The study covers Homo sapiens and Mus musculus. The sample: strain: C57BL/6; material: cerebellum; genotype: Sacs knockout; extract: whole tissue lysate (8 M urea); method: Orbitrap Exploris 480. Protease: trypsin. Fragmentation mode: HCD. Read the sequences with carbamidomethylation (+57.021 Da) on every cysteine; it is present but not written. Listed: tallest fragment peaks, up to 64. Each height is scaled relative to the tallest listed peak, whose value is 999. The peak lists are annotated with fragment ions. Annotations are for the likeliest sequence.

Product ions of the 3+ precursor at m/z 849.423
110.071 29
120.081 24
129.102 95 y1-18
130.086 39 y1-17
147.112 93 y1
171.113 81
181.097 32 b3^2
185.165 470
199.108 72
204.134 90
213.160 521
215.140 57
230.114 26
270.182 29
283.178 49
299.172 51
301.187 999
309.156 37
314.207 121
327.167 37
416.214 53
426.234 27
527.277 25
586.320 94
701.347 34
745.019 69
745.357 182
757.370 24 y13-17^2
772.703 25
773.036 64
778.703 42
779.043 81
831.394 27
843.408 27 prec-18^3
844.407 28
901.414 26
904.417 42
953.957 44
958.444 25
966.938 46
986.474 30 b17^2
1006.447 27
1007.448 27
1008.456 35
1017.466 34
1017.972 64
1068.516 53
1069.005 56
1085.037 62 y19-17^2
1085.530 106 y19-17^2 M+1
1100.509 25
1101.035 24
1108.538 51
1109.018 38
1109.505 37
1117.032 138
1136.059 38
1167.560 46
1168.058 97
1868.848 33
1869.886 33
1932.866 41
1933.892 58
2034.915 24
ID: MTKLTEQSPEMQIEVPEQGRSK
Estimated confidence: 50%
Not ruled out: TIDAGCKPYMAPERINPELNQK picked at isotope +1 (5%)
Observed mass: 2545.247 Da